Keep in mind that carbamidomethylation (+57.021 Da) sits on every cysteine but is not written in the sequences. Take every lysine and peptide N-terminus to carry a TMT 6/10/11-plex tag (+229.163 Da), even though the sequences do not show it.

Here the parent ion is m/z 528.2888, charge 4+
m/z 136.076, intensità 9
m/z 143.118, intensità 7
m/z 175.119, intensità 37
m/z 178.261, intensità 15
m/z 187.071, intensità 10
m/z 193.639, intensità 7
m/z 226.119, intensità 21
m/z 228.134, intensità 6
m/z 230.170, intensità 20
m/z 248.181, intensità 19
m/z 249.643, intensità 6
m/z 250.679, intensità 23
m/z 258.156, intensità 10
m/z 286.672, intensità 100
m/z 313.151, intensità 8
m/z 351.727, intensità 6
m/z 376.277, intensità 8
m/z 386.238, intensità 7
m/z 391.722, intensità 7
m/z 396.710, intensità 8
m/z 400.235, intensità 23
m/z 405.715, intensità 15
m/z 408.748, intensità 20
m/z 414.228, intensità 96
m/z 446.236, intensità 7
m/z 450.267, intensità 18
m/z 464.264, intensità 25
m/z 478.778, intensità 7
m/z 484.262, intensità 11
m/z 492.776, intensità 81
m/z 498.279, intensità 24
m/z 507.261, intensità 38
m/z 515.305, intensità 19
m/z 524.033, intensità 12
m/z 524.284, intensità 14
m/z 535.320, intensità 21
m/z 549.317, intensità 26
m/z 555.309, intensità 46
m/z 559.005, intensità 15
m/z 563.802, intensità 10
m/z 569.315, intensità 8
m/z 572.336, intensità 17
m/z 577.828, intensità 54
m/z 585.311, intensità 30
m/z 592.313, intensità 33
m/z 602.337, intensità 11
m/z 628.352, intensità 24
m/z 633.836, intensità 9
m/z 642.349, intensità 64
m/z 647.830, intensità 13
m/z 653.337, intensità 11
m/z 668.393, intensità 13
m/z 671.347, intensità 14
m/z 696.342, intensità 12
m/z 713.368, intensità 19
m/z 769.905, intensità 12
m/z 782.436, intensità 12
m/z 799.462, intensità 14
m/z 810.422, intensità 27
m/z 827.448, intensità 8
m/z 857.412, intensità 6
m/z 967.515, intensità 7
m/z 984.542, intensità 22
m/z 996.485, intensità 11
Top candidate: RADLNQGIGEPQSPSRR
Probability: 99%
Other candidates: nothing close
Modified residues: only the fixed ones
Theoretical neutral mass: 2109.1242 Da
Explained intensity: 81%
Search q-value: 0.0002
Peak assignments:
m/z 136.076, intensità 9 = unknown
m/z 143.118, intensità 7 = unknown
m/z 175.119, intensità 37 = y1
m/z 178.261, intensità 15 = unknown
m/z 187.071, intensità 10 = int AD
m/z 193.639, intensità 7 = b1(2+)
m/z 226.119, intensità 21 = int PQ
m/z 228.134, intensità 6 = int LN
m/z 230.170, intensità 20 = tag ion
m/z 248.181, intensità 19 = unknown
m/z 249.643, intensità 6 = y4-NH3(2+)
m/z 250.679, intensità 23 = unknown
m/z 258.156, intensità 10 = y4(2+)
m/z 286.672, intensità 100 = b3(2+)
m/z 313.151, intensità 8 = int PQS
m/z 351.727, intensità 6 = unknown
m/z 376.277, intensità 8 = unknown
m/z 386.238, intensità 7 = unknown
m/z 391.722, intensità 7 = b5-NH3(2+)
m/z 396.710, intensità 8 = unknown
m/z 400.235, intensità 23 = b5(2+)
m/z 405.715, intensità 15 = y7-NH3(2+)
m/z 408.748, intensità 20 = unknown
m/z 414.228, intensità 96 = y7(2+)
m/z 446.236, intensità 7 = unknown
m/z 450.267, intensità 18 = unknown
m/z 464.264, intensità 25 = b6(2+)
m/z 478.778, intensità 7 = unknown
m/z 484.262, intensità 11 = b7-NH3(2+)
m/z 492.776, intensità 81 = b7(2+)
m/z 498.279, intensità 24 = y4-NH3
m/z 507.261, intensità 38 = y9(2+)
m/z 515.305, intensità 19 = y4
m/z 524.033, intensità 12 = precursor-NH3(4+)
m/z 524.284, intensità 14 = precursor-NH3(4+) isotope
m/z 535.320, intensità 21 = unknown
m/z 549.317, intensità 26 = b8(2+)
m/z 555.309, intensità 46 = b3-NH3
m/z 559.005, intensità 15 = unknown
m/z 563.802, intensità 10 = y10(2+)
m/z 569.315, intensità 8 = b9-NH3(2+)
m/z 572.336, intensità 17 = b3
m/z 577.828, intensità 54 = b9(2+)
m/z 585.311, intensità 30 = y5-NH3
m/z 592.313, intensità 33 = y11(2+)
m/z 602.337, intensità 11 = y5
m/z 628.352, intensità 24 = unknown
m/z 633.836, intensità 9 = b10-NH3(2+)
m/z 642.349, intensità 64 = b10(2+)
m/z 647.830, intensità 13 = y12-NH3(2+)
m/z 653.337, intensità 11 = int PQSPSR
m/z 668.393, intensità 13 = b4-NH3
m/z 671.347, intensità 14 = unknown
m/z 696.342, intensità 12 = unknown
m/z 713.368, intensità 19 = y13(2+)
m/z 769.905, intensità 12 = y14(2+)
m/z 782.436, intensità 12 = b5-NH3
m/z 799.462, intensità 14 = b5
m/z 810.422, intensità 27 = y7-NH3
m/z 827.448, intensità 8 = y7
m/z 857.412, intensità 6 = unknown
m/z 967.515, intensità 7 = b7-NH3
m/z 984.542, intensità 22 = b7
m/z 996.485, intensità 11 = y9-NH3

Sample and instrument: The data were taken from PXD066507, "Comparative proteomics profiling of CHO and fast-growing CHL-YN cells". In terms of species, the sample is from Cricetulus griseus. Proteolytic enzyme: trypsin. MS/MS on Orbitrap Fusion Lumos, fragmentation by HCD.